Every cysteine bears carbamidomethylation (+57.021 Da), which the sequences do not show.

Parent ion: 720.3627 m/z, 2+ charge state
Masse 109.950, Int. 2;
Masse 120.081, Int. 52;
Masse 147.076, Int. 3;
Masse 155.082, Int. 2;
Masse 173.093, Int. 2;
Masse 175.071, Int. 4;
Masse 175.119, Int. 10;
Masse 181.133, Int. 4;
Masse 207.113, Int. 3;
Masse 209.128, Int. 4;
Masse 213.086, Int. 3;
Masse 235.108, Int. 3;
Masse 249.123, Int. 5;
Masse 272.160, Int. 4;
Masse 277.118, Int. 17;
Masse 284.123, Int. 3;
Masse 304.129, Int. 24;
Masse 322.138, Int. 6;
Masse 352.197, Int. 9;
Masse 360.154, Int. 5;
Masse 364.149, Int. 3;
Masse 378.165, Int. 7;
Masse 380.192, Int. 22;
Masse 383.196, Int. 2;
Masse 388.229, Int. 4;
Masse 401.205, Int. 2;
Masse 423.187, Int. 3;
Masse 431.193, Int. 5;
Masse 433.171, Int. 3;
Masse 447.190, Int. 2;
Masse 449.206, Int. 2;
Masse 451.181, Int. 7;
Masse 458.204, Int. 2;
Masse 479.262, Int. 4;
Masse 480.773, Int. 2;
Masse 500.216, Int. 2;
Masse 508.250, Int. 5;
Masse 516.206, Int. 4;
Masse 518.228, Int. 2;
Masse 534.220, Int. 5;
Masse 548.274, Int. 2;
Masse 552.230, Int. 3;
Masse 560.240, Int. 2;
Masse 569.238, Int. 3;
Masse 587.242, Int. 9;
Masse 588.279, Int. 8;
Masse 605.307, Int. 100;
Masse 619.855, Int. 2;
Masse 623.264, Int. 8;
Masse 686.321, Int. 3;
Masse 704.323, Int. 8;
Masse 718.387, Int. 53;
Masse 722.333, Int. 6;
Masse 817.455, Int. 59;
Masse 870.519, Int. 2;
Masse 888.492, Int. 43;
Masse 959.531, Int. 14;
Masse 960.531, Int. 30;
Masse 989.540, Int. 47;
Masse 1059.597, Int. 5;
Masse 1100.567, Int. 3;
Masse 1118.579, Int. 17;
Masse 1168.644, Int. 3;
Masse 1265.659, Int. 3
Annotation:
175.119 y1+
508.250 y4+
605.307 y5+
718.387 y6+
817.455 y7+
888.492 y8+
989.540 y9+
1118.579 y10+
1265.659 y11+
175.071 b2+
322.138 b3+
451.181 b4+
552.230 b5+
623.264 b6+
722.333 b7+
588.279 y5-NH3+
1100.567 y10-H2O+
304.129 b3-H2O+
433.171 b4-H2O+
534.220 b5-H2O+
704.323 b7-H2O+
147.076 a2+
423.187 a4+
155.082 int PG
173.093 int TA
207.113 int SF-CO
235.108 int SF
249.123 int FE-CO
272.160 int TAV
277.118 int FE
360.154 int FET-H2O
364.149 int SFE
378.165 int FET
401.205 int ETAV
431.193 int PGFE
120.081 Imm-F
Rank 1: SSFETAVIPGFER
Posterior probability: 99%
Modified residues: none | Calculated mass: 1438.7092 Da | Precursor error: +1.1 ppm | Matched intensity: 78% | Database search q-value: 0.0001 | Order not shown by the fragments: G10-E12

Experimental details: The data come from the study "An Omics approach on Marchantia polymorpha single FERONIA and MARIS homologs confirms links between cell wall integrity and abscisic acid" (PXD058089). The analysed material came from Marchantia polymorpha. Experimental condition: run type: fraction series; material: thallus with rhizoids; pooled conditions: Tak-1, Tak-2, Mpfer-1, Mpmri-1; extract: strong cation exchange fractionation; fraction: SCX fraction 7. The protein sample was treated with trypsin for digestion. Instrument = Q Exactive Plus; fragmentation = HCD.